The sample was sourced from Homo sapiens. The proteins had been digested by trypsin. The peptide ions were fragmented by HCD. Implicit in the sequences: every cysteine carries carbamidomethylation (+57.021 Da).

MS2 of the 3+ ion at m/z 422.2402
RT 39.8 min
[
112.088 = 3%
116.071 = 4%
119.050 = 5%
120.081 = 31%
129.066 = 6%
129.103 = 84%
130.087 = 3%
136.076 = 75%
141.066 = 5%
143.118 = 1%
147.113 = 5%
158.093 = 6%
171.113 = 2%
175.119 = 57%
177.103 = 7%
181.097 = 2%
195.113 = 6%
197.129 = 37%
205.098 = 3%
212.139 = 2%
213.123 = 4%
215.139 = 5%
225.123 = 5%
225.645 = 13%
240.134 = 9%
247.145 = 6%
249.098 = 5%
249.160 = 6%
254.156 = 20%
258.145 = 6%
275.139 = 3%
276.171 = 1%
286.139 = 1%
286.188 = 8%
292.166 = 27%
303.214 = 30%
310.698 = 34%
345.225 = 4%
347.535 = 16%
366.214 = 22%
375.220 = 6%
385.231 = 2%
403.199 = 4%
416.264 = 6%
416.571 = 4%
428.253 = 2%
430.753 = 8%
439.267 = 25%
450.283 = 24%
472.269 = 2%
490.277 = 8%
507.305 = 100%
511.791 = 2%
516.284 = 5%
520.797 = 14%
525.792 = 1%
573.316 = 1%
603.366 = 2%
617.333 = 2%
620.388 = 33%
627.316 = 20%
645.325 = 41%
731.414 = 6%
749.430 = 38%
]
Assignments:
- y1 +R, 175.119
- y2 +K, 303.214
- y3 +F, 450.283
- y3^2+, 225.645
- y4 +G, 507.305
- y4^2+, 254.156
- y5 +L, 620.388
- y5^2+, 310.698
- y6 +E, 749.430
- y6^2+, 375.220
- y7^2+ +K, 439.267
- y8^2+ +Y, 520.797
- y8^3+, 347.535
- y9^3+ +L, 385.231
- b2 +(pyro)-QL, 225.123
- b4 +YK, 516.284
- b5 +E, 645.325
- y1-17, 158.093
- y2-17, 286.188
- y4-17, 490.277
- y5-17, 603.366
- y6-18, 731.414
- y6-18^2+, 366.214
- y7-17^2+, 430.753
- y8-18^2+, 511.791
- b5-18, 627.316
- a2, 197.129
- a5, 617.333
- LG-28 internal, 143.118
- LG internal, 171.113
- GF-28 internal, 177.103
- GF internal, 205.098
- KE-18 internal, 240.134
- KE internal, 258.145
- FK internal, 276.171
- YK internal, 292.166
- KELG internal, 428.253
- immonium R-17, 112.088
- immonium F, 120.081
- immonium Y, 136.076
Candidates:
  (pyro)-QLYKELGFKR (prob. 99%)
Modified residues: cyclisation to pyroglutamate on the N-terminus | Molecular formula: C60H93N15O15 | Intensity explained: 81% | Source protein: Prostamide/prostaglandin F synthase (PRXL2B, Q8TBF2) | Location: 98-107 | Organism: Homo sapiens | Neutral mass: 1263.699 Da